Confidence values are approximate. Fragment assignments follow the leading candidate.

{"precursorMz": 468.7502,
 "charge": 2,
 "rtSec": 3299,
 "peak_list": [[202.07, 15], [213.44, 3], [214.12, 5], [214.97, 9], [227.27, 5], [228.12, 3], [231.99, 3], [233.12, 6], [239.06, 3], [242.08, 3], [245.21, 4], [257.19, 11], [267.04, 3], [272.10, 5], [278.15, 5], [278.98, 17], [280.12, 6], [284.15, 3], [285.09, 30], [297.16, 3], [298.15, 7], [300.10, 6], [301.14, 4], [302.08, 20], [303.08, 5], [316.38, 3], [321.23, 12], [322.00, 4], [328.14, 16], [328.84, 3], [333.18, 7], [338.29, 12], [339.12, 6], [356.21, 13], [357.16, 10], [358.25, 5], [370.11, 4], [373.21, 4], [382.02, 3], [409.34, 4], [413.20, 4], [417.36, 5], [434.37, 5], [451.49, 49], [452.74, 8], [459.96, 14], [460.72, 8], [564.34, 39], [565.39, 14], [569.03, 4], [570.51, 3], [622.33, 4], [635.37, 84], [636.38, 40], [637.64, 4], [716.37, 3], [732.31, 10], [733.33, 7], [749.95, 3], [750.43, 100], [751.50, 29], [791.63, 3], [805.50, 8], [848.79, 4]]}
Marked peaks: y6 750.43 | y5 635.37 | y5 iso1 636.38 | y4 564.34 | y6 iso1 751.50 | b2 302.08 | y4 iso1 565.39 | precursor-H2O²⁺ 459.96 | y2-NH3 321.23 | y2 338.29 | b3 373.21 | b2-H2O 284.15
Interpretation: WDALLYR (prob. 98%)
Mods: none
Molecular formula: C45H65N11O11
Monoisotopic mass: 935.4865 Da
Mass error: -0.7 ppm
Cleavages seen: 4 of 6
Measured neutral mass: 935.486 Da
Residues whose order the peaks leave open: Y6-R7

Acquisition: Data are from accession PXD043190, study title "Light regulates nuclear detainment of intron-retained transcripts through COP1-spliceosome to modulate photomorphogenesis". The biological source of the sample is Arabidopsis thaliana. The sample: genotype: DCS6 overexpression (YFP tag); treatment: immunoprecipitation bait DCS6 (YFP tag). The peptides come from proteins digested with trypsin. MS instrument: Orbitrap Fusion | fragmentation: HCD. Low-resolution MS/MS; allow 0.5 m/z on fragment masses.